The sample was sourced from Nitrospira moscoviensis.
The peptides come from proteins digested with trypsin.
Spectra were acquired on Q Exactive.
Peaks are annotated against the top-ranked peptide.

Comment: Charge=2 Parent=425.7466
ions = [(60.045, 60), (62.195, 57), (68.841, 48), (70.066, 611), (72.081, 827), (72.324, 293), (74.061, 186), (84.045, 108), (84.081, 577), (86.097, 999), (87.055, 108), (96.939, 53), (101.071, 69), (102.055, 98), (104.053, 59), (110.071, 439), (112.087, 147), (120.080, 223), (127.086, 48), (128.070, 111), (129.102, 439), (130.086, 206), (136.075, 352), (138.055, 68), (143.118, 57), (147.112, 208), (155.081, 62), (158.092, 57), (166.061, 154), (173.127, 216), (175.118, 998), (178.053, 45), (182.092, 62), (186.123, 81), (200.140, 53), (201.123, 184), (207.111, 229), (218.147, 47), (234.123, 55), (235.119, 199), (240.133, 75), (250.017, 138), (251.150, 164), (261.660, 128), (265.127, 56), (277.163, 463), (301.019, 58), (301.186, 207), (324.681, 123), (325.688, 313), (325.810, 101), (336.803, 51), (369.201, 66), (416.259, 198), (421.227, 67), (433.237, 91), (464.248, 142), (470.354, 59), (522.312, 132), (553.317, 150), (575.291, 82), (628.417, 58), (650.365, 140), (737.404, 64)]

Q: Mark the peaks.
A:
  175.118 y1
  416.259 y3
  553.317 y4
  277.163 y4^2
  650.365 y5
  325.688 y5^2
  737.404 y6
  369.201 y6^2
  201.123 b2
  158.092 y1-NH3
  173.127 a2
  235.119 internal PH
  251.150 internal HL
  60.045 immonium S
  70.066 immonium P
  84.045 immonium Q-NH3
  86.097 immonium L/I
  101.071 immonium Q
  110.071 immonium H
  112.087 immonium R-NH3

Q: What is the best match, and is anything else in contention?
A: ISPHLQR, probability 95%

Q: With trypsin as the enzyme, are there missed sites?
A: No.

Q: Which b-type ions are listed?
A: b2.

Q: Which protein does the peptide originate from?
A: Biosynthetic peptidoglycan transglycosylase (mtgA, A0A0K2GK69), residues 79 to 85.

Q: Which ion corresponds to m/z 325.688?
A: m/z 325.688 represents y5^2, namely the last 5 residues (PHLQR), charge 2+.